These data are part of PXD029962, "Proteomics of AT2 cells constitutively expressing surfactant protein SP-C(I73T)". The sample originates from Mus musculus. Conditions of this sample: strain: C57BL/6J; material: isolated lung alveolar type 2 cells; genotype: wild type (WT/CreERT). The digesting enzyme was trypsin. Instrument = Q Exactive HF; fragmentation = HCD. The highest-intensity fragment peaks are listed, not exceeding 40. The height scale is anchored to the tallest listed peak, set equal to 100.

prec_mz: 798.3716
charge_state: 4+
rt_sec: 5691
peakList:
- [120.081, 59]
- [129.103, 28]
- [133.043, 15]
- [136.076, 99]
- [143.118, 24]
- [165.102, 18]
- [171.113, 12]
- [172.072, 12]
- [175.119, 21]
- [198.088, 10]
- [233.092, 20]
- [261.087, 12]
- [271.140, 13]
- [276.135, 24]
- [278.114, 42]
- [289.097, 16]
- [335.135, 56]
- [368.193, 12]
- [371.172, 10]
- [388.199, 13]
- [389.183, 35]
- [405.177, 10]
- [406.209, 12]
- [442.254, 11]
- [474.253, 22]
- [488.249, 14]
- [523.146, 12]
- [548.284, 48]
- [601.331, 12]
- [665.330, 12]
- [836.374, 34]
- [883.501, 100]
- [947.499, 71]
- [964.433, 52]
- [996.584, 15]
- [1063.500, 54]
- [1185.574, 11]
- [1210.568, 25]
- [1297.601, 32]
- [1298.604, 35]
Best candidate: YNGVFQEC[Carbamidomethyl]C[Carbamidomethyl]QAEDKGAC[Carbamidomethyl]LLPK[Carbamidomethyl]IETM[Oxidation]R
ID confidence: about even
Assignments: Imm-F = 120.08; Imm-C(cam) = 133.04; Imm-Y = 136.08; y1 = 175.12; b2-NH3 = 261.09; int. NGV = 271.14; b2 = 278.11; int. GAC[Carbamidomethyl] = 289.10; b3 = 335.14; int. FQE = 405.18; y7-CH4SO^2 = 442.25; y7^2 = 474.25; y4-CH4SO = 488.25; y5-CH4SO = 601.33; y5 = 665.33; y7-CH4SO = 883.50; y7 = 947.50; y8-CH4SO = 996.58